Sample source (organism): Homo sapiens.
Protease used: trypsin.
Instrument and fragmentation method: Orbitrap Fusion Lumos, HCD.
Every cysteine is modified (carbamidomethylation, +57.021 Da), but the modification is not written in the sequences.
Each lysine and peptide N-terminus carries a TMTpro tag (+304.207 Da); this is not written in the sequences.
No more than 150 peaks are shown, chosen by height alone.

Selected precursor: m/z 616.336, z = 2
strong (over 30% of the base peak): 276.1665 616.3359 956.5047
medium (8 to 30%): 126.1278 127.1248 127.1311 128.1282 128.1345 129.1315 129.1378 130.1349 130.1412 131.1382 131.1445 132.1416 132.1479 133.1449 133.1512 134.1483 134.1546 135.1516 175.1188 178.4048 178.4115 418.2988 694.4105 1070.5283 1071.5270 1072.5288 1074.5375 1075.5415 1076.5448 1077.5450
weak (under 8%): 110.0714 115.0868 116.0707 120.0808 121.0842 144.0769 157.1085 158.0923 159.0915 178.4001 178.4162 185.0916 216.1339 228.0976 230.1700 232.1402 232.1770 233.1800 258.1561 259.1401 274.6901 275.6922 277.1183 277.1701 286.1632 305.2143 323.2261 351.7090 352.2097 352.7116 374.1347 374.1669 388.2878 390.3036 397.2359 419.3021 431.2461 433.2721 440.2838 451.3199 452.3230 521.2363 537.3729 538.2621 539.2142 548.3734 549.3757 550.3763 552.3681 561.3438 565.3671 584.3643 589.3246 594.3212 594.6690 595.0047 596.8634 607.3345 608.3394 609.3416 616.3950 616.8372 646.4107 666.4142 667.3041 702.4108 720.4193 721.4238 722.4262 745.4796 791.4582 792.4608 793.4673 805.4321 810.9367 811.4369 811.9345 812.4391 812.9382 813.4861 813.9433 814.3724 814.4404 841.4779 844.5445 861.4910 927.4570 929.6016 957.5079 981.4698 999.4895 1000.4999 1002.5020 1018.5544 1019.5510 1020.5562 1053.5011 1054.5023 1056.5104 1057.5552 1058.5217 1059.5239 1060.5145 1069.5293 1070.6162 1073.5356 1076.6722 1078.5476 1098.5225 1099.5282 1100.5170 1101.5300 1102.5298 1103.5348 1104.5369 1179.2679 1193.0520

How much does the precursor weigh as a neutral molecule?
Using (m/z − 1.00728) × 2, the mass is 1230.657 Da.

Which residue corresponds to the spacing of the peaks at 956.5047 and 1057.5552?
Observed difference: 101.0505. Matching residue: threonine (T). Residue mass: 101.0477.

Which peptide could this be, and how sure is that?
LFEFDTR (confidence 0.99)

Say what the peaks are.
120.0808 (F immonium) | 121.0842 (F immonium iso1) | 126.1278 (reporter ion) | 127.1248 (reporter ion) | 127.1311 (reporter ion) | 128.1282 (reporter ion) | 128.1345 (reporter ion) | 129.1315 (reporter ion) | 129.1378 (reporter ion) | 130.1349 (reporter ion) | 130.1412 (reporter ion) | 131.1382 (reporter ion) | 131.1445 (reporter ion) | 132.1416 (reporter ion) | 132.1479 (reporter ion) | 133.1449 (reporter ion) | 133.1512 (reporter ion) | 134.1483 (reporter ion) | 134.1546 (reporter ion) | 135.1516 (reporter ion) | 157.1085 (y1-H2O) | 158.0923 (y1-NH3) | 175.1188 (y1) | 258.1561 (y2-H2O) | 259.1401 (y2-NH3) | 276.1665 (y2) | 277.1183 (internal-FE) | 277.1701 (y2 iso1) | 305.2143 (whole tag) | 374.1669 (y3-NH3) | 390.3036 (a1) | 418.2988 (b1) | 419.3021 (b1 iso1) | 521.2363 (y4-NH3) | 537.3729 (a2) | 538.2621 (y4) | 539.2142 (internal-FEFD) | 565.3671 (b2) | 607.3345 (p-H2O^2) | 616.3359 (p^2) | 616.8372 (p^2 iso1) | 666.4142 (a3) | 667.3041 (y5) | 694.4105 (b3) | 813.4861 (a4) | 814.3724 (y6) | 841.4779 (b4) | 956.5047 (b5) | 957.5079 (b5 iso1) | 1057.5552 (b6)

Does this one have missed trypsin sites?
The peptide contains none.